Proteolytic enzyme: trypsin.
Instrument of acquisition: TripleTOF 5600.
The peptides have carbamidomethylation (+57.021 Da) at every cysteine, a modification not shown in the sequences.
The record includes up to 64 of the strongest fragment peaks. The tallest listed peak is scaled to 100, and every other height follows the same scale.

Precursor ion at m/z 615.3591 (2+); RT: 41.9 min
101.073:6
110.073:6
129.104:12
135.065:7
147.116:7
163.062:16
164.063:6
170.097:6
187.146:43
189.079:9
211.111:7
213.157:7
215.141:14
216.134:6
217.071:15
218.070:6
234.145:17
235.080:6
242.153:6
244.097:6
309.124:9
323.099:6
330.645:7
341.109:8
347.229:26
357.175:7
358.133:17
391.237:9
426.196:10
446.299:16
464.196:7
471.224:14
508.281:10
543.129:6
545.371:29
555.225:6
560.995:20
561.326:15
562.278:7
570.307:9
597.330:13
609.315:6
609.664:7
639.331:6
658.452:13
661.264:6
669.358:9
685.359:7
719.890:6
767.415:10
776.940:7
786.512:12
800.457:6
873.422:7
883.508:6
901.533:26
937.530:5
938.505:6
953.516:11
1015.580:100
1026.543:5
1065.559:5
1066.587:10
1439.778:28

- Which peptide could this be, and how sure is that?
  - TLNDQIVVLSK (near certain, 99%)

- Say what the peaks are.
  y2 234.145 | y3 347.229 | y4 446.299 | y5 545.371 | y6 658.452 | y7 786.512 | y8 901.533 | y9 1015.580 | b2 215.141 | b6 685.359 | y1-H2O 129.104 | y2-H2O 216.134 | b4-H2O 426.196 | b10-NH3 1066.587 | a2 187.146 | internal QI 242.153 | internal LNDQ 471.224

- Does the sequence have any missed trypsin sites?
  Missed cleavages: none.

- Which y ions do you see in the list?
  y2, y3, y4, y5, y6, y7, y8 and y9.

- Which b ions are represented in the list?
  b2 and b6.